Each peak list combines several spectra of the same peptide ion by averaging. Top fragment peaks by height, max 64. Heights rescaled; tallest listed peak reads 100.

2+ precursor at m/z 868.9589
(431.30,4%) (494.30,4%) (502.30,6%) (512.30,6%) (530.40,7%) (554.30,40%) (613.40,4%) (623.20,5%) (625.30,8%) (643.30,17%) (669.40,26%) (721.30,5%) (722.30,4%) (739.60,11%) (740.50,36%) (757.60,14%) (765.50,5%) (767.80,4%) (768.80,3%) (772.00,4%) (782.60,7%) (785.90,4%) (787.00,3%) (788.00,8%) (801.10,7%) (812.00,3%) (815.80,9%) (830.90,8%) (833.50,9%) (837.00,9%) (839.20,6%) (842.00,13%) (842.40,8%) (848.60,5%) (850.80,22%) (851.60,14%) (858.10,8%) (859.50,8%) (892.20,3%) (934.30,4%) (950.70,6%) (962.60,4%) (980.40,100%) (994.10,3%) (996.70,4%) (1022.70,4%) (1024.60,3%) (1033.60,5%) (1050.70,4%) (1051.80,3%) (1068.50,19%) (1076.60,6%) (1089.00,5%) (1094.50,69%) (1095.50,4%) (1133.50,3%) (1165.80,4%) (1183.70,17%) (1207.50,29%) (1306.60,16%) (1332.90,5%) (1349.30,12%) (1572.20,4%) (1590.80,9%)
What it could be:
1) STEIVLNPTLDPFYK: 0.99
Modifications: none | Calculated monoisotopic mass: 1735.9033 Da | Intensity explained: 57% | Bond coverage: 7 of 14 | Protein: Vacuolar protein sorting-associated protein 45 (vps45, Q09805) | Position in protein: 259-273 | Protein's organism: Schizosaccharomyces pombe
Fragment matches:
(431.30,4%)[b4] (494.30,4%)[?] (502.30,6%)[a5] (512.30,6%)[b5-H2O] (530.40,7%)[b5] (554.30,40%)[y4] (613.40,4%)[?] (623.20,5%)[?] (625.30,8%)[b6-H2O] (643.30,17%)[b6] (669.40,26%)[y5] (721.30,5%)[?] (722.30,4%)[?] (739.60,11%)[?] (740.50,36%)[?] (757.60,14%)[b7] (765.50,5%)[?] (767.80,4%)[?] (768.80,3%)[?] (772.00,4%)[?] (782.60,7%)[?] (785.90,4%)[?] (787.00,3%)[?] (788.00,8%)[?] (801.10,7%)[?] (812.00,3%)[?] (815.80,9%)[?] (830.90,8%)[?] (833.50,9%)[?] (837.00,9%)[?] (839.20,6%)[?] (842.00,13%)[?] (842.40,8%)[?] (848.60,5%)[?] (850.80,22%)[?] (851.60,14%)[?] (858.10,8%)[?] (859.50,8%)[?] (892.20,3%)[?] (934.30,4%)[?] (950.70,6%)[?] (962.60,4%)[y8-H2O] (980.40,100%)[y8] (994.10,3%)[?] (996.70,4%)[?] (1022.70,4%)[?] (1024.60,3%)[?] (1033.60,5%)[?] (1050.70,4%)[b10-H2O] (1051.80,3%)[b10-H2O 13C] (1068.50,19%)[b10] (1076.60,6%)[y9-H2O] (1089.00,5%)[?] (1094.50,69%)[y9] (1095.50,4%)[y9 13C] (1133.50,3%)[?] (1165.80,4%)[?] (1183.70,17%)[b11] (1207.50,29%)[y10] (1306.60,16%)[y11] (1332.90,5%)[?] (1349.30,12%)[?] (1572.20,4%)[?] (1590.80,9%)[b14]

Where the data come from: Organism: Schizosaccharomyces pombe. Fragmentation mode: CID. Low-resolution MS/MS; allow 0.5 m/z on fragment masses.